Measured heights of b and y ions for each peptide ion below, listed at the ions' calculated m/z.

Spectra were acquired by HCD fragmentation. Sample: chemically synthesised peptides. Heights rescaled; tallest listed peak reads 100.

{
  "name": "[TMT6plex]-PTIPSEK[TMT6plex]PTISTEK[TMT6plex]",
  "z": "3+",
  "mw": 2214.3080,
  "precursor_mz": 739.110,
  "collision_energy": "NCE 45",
  "peak_list": [[327.223, 4, "b1"], [376.276, 40, "y1"], [428.271, 100, "b2"], [505.318, 13, "y2"], [541.355, 44, "b3"], [606.366, 23, "y3"], [638.407, 2, "b4"], [654.900, 1, "b8²⁺"], [681.424, 5, "y8²⁺"], [693.398, 36, "y4"], [705.424, 3, "b9²⁺"], [725.440, 5, "b5"], [745.945, 1, "y9²⁺"], [789.461, 2, "y10²⁺"], [805.482, 2, "b11²⁺"], [806.482, 11, "y5"], [837.988, 10, "y11²⁺"], [854.482, 10, "b6"], [907.530, 7, "y6"], [1004.583, 37, "y7"], [1211.740, 1, "b7"], [1674.968, 2, "y11"]]
}

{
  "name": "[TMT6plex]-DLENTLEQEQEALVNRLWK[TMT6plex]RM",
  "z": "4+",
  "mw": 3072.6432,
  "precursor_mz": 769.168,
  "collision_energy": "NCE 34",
  "peak_list": [[345.197, 19, "b1"], [458.281, 24, "b2"], [505.976, 14, "y10³⁺"], [587.324, 43, "b3"], [591.677, 14, "y12³⁺"], [634.691, 10, "y13³⁺"], [677.377, 19, "y14³⁺"], [701.367, 57, "b4"], [720.391, 14, "y15³⁺"], [722.942, 10, "y9²⁺"], [758.086, 10, "y16³⁺"], [758.461, 43, "y10²⁺"], [802.414, 100, "b5"], [822.982, 29, "y11²⁺"], [829.783, 5, "y18³⁺"], [887.011, 62, "y12²⁺"], [915.498, 33, "b6"], [951.533, 48, "y13²⁺"], [1015.562, 48, "y14²⁺"], [1044.541, 33, "b7"], [1080.083, 62, "y15²⁺"], [1136.625, 14, "y16²⁺"], [1172.600, 5, "b8"]]
}

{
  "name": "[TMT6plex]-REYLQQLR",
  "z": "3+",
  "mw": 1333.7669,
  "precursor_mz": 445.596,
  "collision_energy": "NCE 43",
  "peak_list": [[175.119, 100, "y1"], [193.639, 27, "b1²⁺"], [258.161, 32, "b2²⁺"], [288.203, 16, "y2"], [339.692, 23, "b3²⁺"], [396.234, 14, "b4²⁺"], [416.262, 17, "y3"], [460.264, 21, "b5²⁺"], [515.314, 8, "b2"], [544.320, 24, "y4"], [657.404, 10, "y5"], [678.377, 8, "b3"], [791.461, 9, "b4"], [820.468, 4, "y6"], [919.520, 4, "b5"], [949.510, 8, "y7"]]
}

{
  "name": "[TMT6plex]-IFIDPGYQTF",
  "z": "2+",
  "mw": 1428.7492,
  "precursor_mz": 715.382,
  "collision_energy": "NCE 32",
  "peak_list": [[166.086, 12, "y1"], [267.134, 15, "y2"], [343.254, 7, "b1"], [395.193, 2, "y3"], [490.323, 11, "b2"], [603.407, 11, "b3"], [712.330, 4, "y6"], [718.434, 100, "b4"], [815.486, 4, "b5"], [872.508, 71, "b6"], [1035.571, 35, "b7"], [1163.630, 12, "b8"]]
}